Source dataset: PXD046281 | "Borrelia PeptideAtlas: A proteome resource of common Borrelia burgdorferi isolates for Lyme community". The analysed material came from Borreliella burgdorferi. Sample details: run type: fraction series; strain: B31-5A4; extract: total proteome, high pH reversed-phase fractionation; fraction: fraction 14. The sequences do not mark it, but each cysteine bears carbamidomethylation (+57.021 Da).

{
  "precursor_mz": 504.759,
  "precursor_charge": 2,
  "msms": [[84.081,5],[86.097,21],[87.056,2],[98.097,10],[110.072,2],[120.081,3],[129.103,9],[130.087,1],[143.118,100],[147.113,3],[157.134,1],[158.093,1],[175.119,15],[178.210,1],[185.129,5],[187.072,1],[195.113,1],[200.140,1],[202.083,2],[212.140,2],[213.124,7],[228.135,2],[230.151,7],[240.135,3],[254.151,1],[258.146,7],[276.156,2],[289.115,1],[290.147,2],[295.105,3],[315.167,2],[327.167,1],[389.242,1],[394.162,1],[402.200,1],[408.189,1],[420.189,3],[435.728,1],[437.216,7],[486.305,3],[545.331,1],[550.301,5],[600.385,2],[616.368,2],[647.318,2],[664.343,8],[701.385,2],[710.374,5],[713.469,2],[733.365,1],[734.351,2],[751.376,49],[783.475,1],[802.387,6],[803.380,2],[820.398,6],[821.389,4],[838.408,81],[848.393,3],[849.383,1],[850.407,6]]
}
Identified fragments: -
Rank 1: unassigned
Measured neutral mass: 1007.503 Da